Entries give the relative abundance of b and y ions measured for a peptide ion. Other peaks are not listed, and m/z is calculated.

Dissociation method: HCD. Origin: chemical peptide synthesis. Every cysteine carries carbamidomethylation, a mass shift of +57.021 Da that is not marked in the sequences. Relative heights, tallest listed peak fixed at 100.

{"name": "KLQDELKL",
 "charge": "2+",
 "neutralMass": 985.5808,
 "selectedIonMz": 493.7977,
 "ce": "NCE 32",
 "mzs": [132.102,242.186,260.197,370.245,373.281,485.272,502.324,614.314,617.350,727.398,745.409,855.493,858.493],
 "intensities": [36,44,72,20,20,48,8,44,12,100,36,16,36],
 "label": ["y1","b2","y2","b3","y3","b4","y4","b5","y5","b6","y6","b7","y7"]}

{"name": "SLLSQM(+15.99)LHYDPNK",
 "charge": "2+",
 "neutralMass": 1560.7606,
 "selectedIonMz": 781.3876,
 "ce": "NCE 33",
 "mzs": [147.113,201.123,261.156,314.207,358.208,401.239,443.725,473.235,517.242,529.298,581.271,602.787,624.788,636.299,676.333,681.330,737.872,773.358,789.417,886.442,926.476,1033.477,1089.540,1161.536,1204.567,1248.568,1361.652,1415.662],
 "intensities": [12,63,15,12,100,5,1,13,1,1,2,2,7,16,4,8,1,22,2,14,7,10,5,4,23,21,7,2],
 "label": ["y1","b2","y2","b3","y3","b4","y7^2","y4","y8^2","b5","y9^2","b10^2","y10^2","y5","b6","y11^2","y12^2","y6","b7","y7","b8","y8","b9","y9","b10","y10","y11","b12"]}

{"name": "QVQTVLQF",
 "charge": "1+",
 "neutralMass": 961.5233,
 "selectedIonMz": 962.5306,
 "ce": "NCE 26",
 "mzs": [228.134,294.145,356.193,407.229,457.241,506.297,556.309,607.345,669.393,735.404,797.452],
 "intensities": [15,18,42,18,63,6,100,16,81,23,45],
 "label": ["b2","y2","b3","y3","b4","y4","b5","y5","b6","y6","b7"]}

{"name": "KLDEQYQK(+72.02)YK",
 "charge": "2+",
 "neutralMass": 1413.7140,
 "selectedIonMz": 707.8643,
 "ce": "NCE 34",
 "mzs": [147.113,242.186,310.176,357.213,486.256,510.292,553.280,614.314,638.351,777.378,801.414,905.436,929.473,1058.515,1105.552,1173.542,1268.616,1286.626],
 "intensities": [49,12,36,19,6,49,8,7,23,10,40,18,24,26,21,100,11,61],
 "label": ["y1","b2","y2","b3","b4","y3","b8^2","b5","y4","b6","y5","b7","y6","y7","b8","y8","b9","y9"]}

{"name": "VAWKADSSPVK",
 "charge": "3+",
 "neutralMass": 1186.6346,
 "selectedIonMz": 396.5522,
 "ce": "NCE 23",
 "mzs": [147.113,171.113,172.121,343.234,416.232,430.266,509.272,517.298,544.790,632.325,703.362,831.457],
 "intensities": [5,17,2,4,14,1,71,5,100,4,16,6],
 "label": ["y1","b2","y3^2","y3","y8^2","y4","y9^2","y5","y10^2","y6","y7","y8"]}

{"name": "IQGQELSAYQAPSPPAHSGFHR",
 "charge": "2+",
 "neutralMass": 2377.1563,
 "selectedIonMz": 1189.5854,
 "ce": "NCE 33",
 "mzs": [175.119,242.150,1189.585,1189.586],
 "intensities": [87,35,100,100],
 "label": ["y1","b2","b11","y11"]}

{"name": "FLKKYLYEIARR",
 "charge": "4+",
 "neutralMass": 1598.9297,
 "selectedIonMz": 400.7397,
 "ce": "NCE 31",
 "mzs": [175.119,258.174,261.160,307.515,322.696,402.257,404.227,447.266,460.769,484.961,515.341,542.301,543.305,606.348,644.384,670.396,807.447,920.531],
 "intensities": [22,15,4,2,12,4,72,21,43,14,7,74,8,100,3,13,4,3],
 "label": ["y1","y4^2","b2","y7^3","y5^2","y3","y6^2","y10^3","y7^2","y11^3","y4","y8^2","b8^2","y9^2","y5","y10^2","y6","y7"]}

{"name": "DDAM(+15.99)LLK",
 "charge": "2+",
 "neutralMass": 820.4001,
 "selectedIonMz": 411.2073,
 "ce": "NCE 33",
 "mzs": [147.113,231.061,260.197,296.180,302.098,373.281,449.134,520.316,562.218,591.353,706.380],
 "intensities": [100,72,71,3,34,46,22,42,3,64,12],
 "label": ["y1","b2","y2","y5^2","b3","y3","b4","y4","b5","y5","y6"]}

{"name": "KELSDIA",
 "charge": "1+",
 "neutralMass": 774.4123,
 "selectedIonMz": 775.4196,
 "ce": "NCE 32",
 "mzs": [203.139,258.145,371.229,458.261,518.282,573.288,686.372],
 "intensities": [4,23,63,24,9,100,89],
 "label": ["y2","b2","b3","b4","y5","b5","b6"]}